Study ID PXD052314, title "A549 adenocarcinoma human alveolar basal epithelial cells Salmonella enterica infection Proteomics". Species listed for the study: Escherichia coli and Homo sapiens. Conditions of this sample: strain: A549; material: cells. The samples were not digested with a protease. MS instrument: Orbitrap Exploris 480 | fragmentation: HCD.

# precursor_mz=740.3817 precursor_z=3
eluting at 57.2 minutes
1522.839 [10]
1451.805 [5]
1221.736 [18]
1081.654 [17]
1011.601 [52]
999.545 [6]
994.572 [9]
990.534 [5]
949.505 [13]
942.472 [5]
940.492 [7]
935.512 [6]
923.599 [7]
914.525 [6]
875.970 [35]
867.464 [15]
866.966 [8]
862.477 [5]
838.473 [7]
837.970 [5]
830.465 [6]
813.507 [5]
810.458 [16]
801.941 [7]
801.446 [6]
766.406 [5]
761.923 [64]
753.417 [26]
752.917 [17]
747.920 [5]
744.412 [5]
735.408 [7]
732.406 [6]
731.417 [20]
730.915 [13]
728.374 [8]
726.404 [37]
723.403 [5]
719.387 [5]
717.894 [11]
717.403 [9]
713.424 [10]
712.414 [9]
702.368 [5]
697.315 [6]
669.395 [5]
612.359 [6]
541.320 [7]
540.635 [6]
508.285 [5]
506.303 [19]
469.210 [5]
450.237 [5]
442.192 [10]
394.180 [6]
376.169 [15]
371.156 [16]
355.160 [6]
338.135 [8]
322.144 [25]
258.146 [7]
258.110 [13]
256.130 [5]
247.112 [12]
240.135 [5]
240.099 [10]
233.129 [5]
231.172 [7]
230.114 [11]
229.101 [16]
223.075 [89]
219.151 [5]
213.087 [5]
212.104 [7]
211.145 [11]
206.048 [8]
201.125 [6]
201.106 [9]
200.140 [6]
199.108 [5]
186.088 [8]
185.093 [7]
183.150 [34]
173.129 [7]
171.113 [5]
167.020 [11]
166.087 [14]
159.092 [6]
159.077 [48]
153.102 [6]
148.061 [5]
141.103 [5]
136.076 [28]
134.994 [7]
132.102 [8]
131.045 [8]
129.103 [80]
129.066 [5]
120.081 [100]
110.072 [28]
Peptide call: QGGAKRVIISAPSADAPMFVM[Oxidation]G [probable]
Calculated mass: 2218.1238 Da
Precursor error: -0.3 ppm
Backbone bonds with an ion: 8 of 21
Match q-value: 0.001
Precursor neutral mass: 2218.123 Da
Residues the ladder does not order: Q1-G2, G3-A11, P12-D15, M21-G22
Labelled peaks: 120.081 (Imm-F), 129.066 (int(GA)), 159.077 (y2-CH4SO), 173.129 (int(IS-CO)), 185.093 (int(PS)), 186.088 (b2), 200.140 (int(AK)), 201.106 (int(PM-CO)), 201.125 (int(IS)), 223.075 (y2), 229.101 (int(PM)), 247.112 (int(VM[Oxidation])), 256.130 (int(SAP)), 258.110 (int(ADA)), 258.146 (y3-CH4SO), 322.144 (y3), 355.160 (int(ADAP)), 371.156 (int(PSAD)), 376.169 (int(PMF)), 394.180 (int(FVM[Oxidation])), 442.192 (int(PSADA)), 469.210 (y4), 697.315 (y6), 717.403 (b15-H2O++), 717.894 (b15-NH3++), 726.404 (b15++), 752.917 (b16-H2O++), 753.417 (b16-NH3++), 761.923 (b16++), 801.446 (b17-H2O++), 801.941 (b17-NH3++), 810.458 (b17++), 866.966 (b18-H2O++), 867.464 (b18-NH3++), 875.970 (b18++), 940.492 (b19-H2O++), 949.505 (b19++), 990.534 (b20-NH3++), 1081.654 (b11), 1451.805 (b15), 1522.839 (b16)